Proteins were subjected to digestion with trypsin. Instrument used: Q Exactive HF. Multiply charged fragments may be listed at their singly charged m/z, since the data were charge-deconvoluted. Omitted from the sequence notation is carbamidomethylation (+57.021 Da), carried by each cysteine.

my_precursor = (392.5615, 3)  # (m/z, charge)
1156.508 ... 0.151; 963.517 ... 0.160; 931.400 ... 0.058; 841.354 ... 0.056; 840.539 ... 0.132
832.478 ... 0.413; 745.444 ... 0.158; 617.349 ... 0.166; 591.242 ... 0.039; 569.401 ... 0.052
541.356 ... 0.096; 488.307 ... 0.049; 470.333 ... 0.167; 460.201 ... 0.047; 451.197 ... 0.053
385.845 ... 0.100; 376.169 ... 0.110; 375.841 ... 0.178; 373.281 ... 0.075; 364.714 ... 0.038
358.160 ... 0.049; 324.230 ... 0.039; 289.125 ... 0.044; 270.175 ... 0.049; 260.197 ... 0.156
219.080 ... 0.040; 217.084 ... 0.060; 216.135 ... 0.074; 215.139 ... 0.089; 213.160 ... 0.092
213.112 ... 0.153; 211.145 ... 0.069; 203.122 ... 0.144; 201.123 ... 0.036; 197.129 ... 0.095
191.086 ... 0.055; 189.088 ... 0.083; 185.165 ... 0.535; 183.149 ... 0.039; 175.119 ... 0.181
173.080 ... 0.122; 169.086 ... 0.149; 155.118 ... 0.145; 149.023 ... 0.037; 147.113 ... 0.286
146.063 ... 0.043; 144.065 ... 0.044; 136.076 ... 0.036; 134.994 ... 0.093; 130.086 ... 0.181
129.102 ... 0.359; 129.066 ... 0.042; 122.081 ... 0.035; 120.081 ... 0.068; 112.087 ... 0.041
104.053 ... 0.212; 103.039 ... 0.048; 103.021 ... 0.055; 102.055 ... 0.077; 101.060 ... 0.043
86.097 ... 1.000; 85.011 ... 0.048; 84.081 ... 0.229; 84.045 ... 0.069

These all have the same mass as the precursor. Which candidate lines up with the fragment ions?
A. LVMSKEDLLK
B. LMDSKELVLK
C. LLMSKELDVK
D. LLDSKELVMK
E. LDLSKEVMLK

Choice A, LVMSKEDLLK. The number of matched b and y ions is 9 for A, 2 for B, 1 for C, 1 for D and 2 for E.

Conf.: firm
What each peak is: 147.113 y1; 260.197 y2; 373.281 y3; 488.307 y4; 617.349 y5; 745.444 y6; 832.478 y7; 963.517 y8; 213.160 b2; 129.102 y1-H2O; 130.086 y1-NH3; 364.714 y6-NH3²⁺; 185.165 a2; 191.086 MS-CO internal; 216.135 SK internal; 219.080 MS internal; 358.160 EDL internal; 460.201 SKED internal; 84.045 imm E-H2O; 84.081 imm K-NH3; 86.097 imm L/I; 102.055 imm E; 104.053 imm M